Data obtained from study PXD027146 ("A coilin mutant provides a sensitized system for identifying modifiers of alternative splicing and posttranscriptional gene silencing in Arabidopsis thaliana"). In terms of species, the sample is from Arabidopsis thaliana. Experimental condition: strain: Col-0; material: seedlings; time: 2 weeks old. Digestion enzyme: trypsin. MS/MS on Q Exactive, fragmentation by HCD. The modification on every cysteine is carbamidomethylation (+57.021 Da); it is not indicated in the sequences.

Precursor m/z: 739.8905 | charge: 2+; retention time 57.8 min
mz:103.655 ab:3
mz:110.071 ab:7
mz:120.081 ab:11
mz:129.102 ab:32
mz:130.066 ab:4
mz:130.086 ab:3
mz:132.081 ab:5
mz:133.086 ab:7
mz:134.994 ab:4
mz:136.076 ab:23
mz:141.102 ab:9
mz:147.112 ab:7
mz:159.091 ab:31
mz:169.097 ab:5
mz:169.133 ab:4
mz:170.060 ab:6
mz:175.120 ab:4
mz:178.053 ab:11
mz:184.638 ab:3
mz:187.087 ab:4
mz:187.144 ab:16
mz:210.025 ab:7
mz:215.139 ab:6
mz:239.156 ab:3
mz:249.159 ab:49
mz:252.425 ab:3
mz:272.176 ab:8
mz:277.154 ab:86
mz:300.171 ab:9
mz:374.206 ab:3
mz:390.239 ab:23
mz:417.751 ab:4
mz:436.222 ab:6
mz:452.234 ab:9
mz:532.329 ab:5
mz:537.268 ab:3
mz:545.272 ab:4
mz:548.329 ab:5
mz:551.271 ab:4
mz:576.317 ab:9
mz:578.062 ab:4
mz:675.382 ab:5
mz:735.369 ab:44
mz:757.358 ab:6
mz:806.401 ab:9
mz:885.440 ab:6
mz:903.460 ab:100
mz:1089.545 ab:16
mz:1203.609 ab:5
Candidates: {"LYLWPAPTTTGMK": "99%"}
Molecular formula: C70H107N15O18S
Bonds covered: 8 of 12
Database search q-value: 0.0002
Assignments: y1-H2O 129.102, y1-NH3 130.086, immonium Y 136.076, PA-CO internal 141.102, y1 147.112, immonium W 159.091, PA internal 169.097, a2 249.159, LW-CO internal 272.176, b2 277.154, LW internal 300.171, b3 390.239, y4 436.222, y9(2+) 452.234, y5 537.268, y10(2+) 545.272, b4 576.317, y7 735.369, y8 806.401, y9-H2O 885.440, y9 903.460, y10 1089.545